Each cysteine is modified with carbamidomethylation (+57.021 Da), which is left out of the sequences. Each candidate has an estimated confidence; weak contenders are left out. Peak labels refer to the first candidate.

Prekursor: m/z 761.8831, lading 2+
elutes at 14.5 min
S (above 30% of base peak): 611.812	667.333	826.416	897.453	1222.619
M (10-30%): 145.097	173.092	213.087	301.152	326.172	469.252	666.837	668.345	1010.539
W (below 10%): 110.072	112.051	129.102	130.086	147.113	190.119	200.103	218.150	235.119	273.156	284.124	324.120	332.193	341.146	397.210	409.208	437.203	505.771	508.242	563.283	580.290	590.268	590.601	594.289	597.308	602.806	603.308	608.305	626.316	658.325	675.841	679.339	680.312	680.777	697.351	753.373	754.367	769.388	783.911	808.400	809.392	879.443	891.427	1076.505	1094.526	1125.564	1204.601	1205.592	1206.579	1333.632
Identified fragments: 147.11 y1 | 218.15 y2 | 332.19 y3 | 469.25 y4 | 597.31 y5 | 668.35 y6 | 769.39 y7 | 826.42 y8 | 897.45 y9 | 1010.54 y10 | 505.77 y10^2+ | 1125.56 y11 | 563.28 y11^2+ | 1222.62 y12 | 611.81 y12^2+ | 675.84 y13^2+ | 173.09 b2 | 301.15 b3 | 626.32 b6 | 697.35 b7 | 754.37 b8 | 129.10 y1-H2O | 130.09 y1-NH3 | 580.29 y5-NH3 | 808.40 y8-H2O | 809.39 y8-NH3 | 879.44 y9-H2O | 1204.60 y12-H2O | 1205.59 y12-NH3 | 602.81 y12-H2O^2+ | 666.84 y13-H2O^2+ | 667.33 y13-NH3^2+ | 284.12 b3-NH3 | 608.31 b6-H2O | 679.34 b7-H2O | 145.10 a2 | 273.16 a3 | 753.37 parent-NH3^2+ | 200.10 internal-AQ | 213.09 internal-PD | 326.17 internal-PDL | 341.15 internal-QPD | 397.21 internal-PDLA | 110.07 Imm-H | 603.31 y12-H2O^2+ M+1 | 1206.58 y12-NH3 M+1
Peptide call: TAQPDLAGTAQHNAK
Match probability: 99%
Formula: C63H103N21O23 | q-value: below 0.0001 | Organism: Photorhabdus laumondii

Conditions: organism=Photorhabdus laumondii. Enzyme used for proteolysis: trypsin. MS instrument: Q Exactive.